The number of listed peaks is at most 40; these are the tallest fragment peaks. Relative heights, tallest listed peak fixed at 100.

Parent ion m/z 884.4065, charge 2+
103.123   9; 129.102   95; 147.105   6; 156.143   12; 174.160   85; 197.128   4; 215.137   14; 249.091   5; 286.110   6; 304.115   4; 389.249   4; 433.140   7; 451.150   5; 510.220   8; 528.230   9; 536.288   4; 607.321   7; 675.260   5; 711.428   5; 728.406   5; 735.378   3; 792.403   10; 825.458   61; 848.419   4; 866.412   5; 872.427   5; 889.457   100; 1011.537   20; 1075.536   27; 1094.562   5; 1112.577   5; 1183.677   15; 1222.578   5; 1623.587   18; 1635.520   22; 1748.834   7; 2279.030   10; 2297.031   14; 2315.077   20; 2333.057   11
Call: EISDTM(ox)WPGQAM(ox)TLR, 99%
Modifications: oxidation on M6 and oxidation on M12
Explained intensity: 44%
Cleavages seen: 8 of 14
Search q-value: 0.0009
Matched peaks: a2 215.137; SDT internal 304.115; y3 389.249; SDTM(ox) internal 451.150; b5-H2O 528.230; y4 536.288; y5 607.321; b6-H2O 675.260; y7-CH4SO 728.406; y6 735.378; y7 792.403; y8-CH4SO 825.458; y8-NH3 872.427; y8 889.457; y9-CH4SO 1011.537; y9 1075.536; y10 1222.578

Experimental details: Digestion enzyme: trypsin.